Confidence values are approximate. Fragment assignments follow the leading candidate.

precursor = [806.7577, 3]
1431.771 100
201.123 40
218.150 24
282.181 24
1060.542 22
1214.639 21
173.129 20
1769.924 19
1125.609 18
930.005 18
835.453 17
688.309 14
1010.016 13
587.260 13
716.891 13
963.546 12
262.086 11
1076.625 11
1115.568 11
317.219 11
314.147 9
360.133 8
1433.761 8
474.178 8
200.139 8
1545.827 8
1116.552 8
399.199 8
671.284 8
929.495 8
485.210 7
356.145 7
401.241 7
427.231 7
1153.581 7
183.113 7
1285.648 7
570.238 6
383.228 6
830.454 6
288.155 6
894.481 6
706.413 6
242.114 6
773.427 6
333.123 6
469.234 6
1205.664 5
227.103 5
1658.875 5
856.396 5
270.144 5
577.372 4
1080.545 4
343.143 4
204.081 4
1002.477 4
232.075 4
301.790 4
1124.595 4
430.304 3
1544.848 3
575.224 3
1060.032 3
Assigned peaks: 173.129: a2+ | 183.113: b2-H2O+ | 200.139: y2-H2O+ | 201.123: b2+ | 204.081: int(C(cam)A-CO) | 218.150: y2+ | 227.103: int(PE) | 232.075: int(C(cam)A) | 262.086: int(TC(cam)) | 270.144: int(SVT-H2O) | 282.181: b3-H2O+ | 288.155: int(SVT) | 314.147: int(AQN) | 317.219: y3+ | 333.123: int(TC(cam)A) | 356.145: int(PEE) | 360.133: int(C(cam)AQ) | 383.228: b4-H2O+ | 401.241: b4+ | 427.231: int(AQNL) | 430.304: y4+ | 474.178: int(C(cam)AQN) | 577.372: y5+ | 706.413: y6+ | 835.453: y7+ | 856.396: b8-H2O+ | 929.495: y16++ | 963.546: y8+ | 1060.032: y18++ | 1076.625: y9+ | 1205.664: y10+ | 1431.771: y12+ | 1544.848: y13+ | 1658.875: y14+ | 1769.924: y15-NH3+
Best hit: LSVTC(cam)AQNLPEELKEEFLVAK (0.99)
PTMs: carbamidomethylation on C5
Molecular formula: C107H176N26O35S
Theoretical neutral mass: 2417.2512 Da
Error: +0.0 ppm
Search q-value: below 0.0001
Protein: DAGKc domain-containing protein (SMACR_01011, A0A8S8ZV22)
Protein positions: 214-234
Organism: Sordaria macrospora
Order taken from the database: L1-S2, A6-Q7, P10-E11, A20-K21

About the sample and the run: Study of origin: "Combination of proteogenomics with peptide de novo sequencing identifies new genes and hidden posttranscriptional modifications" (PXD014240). Sample origin: Sordaria macrospora. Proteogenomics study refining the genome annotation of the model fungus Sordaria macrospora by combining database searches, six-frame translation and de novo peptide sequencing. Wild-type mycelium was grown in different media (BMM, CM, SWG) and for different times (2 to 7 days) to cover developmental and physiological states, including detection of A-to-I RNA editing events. Recorded for this sample: strain: R19027 (wild type); genotype: wild type; genome: PRJNA391581; material: mycelium; time: 7 days; medium: BMM liquid medium; method: trypsin digestion, pH 8. The digest was prepared with trypsin.